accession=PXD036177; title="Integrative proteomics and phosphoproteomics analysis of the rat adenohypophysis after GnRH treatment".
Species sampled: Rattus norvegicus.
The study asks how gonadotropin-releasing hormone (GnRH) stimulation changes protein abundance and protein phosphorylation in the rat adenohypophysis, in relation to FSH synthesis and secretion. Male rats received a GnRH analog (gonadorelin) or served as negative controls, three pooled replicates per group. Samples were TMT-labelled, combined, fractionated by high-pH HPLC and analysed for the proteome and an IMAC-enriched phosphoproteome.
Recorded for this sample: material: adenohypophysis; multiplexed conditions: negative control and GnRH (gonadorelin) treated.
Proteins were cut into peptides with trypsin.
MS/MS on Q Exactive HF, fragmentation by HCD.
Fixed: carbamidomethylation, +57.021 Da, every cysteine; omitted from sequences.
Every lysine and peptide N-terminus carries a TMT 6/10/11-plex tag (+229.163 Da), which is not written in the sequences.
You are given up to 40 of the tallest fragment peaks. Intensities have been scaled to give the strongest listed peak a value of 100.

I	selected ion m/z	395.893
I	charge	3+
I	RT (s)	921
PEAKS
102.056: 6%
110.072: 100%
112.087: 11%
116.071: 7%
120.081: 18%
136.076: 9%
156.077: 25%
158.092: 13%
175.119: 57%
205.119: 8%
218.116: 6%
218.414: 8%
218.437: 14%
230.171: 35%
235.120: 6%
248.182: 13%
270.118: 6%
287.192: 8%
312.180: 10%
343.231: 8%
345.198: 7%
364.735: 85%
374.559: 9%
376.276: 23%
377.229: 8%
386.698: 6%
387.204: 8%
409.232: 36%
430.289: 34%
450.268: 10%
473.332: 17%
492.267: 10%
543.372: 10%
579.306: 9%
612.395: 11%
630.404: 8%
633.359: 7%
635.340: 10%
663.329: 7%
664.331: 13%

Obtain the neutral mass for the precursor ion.
Taking the proton mass 1.00728 off the m/z and then multiplying by 3 gives 1184.657 Da.

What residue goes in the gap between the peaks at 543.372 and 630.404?
The spacing of 87.032 matches serine (S), whose residue mass is 87.032.

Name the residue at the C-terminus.
Arginine, i.e. R.

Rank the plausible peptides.
#1 TVLSM[+15.9949]PHR [very strong]

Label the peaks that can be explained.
{"y1+": 175.12, "y2+": 312.18, "y3+": 409.23, "y3++": 205.12, "b2+": 430.29, "b3+": 543.37, "b4+": 630.40, "y1-NH3+": 158.09, "y4-CH4SO+": 492.27, "y5-CH4SO+": 579.31, "b4-H2O+": 612.40, "precursor-CH4SO+++": 374.56, "int PH": 235.12, "Imm-H": 110.07, "Imm-R-NH3": 112.09, "cleaved tag": 230.17}

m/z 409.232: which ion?
What appears at m/z 409.232 is y3+, namely the last 3 residues (PHR), charge 1+.

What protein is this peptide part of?
IQ motif and SEC7 domain-containing protein 3 (Iqsec3, Q76M68), residues 863 to 870.